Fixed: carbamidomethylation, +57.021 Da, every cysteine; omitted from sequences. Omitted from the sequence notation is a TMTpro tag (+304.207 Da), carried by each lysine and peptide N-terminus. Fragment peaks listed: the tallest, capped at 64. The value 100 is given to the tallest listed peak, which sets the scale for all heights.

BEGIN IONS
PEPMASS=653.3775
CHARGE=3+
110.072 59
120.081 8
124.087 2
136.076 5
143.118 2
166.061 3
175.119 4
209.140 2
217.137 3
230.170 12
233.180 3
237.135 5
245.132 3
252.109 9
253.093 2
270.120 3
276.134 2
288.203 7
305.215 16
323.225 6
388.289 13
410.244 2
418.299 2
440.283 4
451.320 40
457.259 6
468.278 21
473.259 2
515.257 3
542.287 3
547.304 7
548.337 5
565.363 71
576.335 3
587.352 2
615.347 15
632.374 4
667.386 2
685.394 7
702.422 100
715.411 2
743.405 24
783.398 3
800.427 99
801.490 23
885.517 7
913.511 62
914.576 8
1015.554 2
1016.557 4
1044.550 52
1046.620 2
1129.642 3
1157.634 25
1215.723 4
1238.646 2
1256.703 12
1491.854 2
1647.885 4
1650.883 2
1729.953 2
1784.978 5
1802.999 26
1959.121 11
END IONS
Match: YFQGLMLVHNK
P(correct): 99%
Modifications: only the fixed ones | Elemental formula: C79[13C]14H146N18[15N]4O21S | Explained intensity: 82% | Backbone bonds with an ion: 10 of 10 | From protein: Glucosamine-6-phosphate isomerase (GNPDA1, A0A9F2NWH2) | Protein positions: 254-264 | Precursor neutral mass: 1957.111 Da
Marked peaks:
- y1, 451.320
- y2, 565.363
- y3, 702.422
- y4, 801.490
- y5, 914.576
- y8, 1215.723
- b1, 468.278
- b2, 615.347
- b3, 743.405
- b4, 800.427
- b5, 913.511
- b6, 1044.550
- b7, 1157.634
- b8, 1256.703
- y2-NH3, 548.337
- y3-NH3, 685.394
- b4-NH3, 783.398
- a1, 440.283
- a2, 587.352
- a3, 715.411
- a5, 885.517
- a6, 1016.557
- a7, 1129.642
- int(VH-CO), 209.140
- int(LM-CO), 217.137
- int(VH), 237.135
- int(LM), 245.132
- int(HN), 252.109
- int(FQ), 276.134
- Imm-H, 110.072
- Imm-F, 120.081
- Imm-Y, 136.076
- whole tag, 305.215

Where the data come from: Sample: Python bivittatus. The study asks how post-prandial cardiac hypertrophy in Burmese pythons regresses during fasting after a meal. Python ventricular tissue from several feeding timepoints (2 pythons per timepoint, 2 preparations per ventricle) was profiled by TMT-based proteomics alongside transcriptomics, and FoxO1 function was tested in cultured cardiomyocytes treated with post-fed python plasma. Enzyme: trypsin. MS/MS acquired on Q Exactive HF-X. Processing: isotope clusters collapsed and converted to charge 1; other peaks left as measured.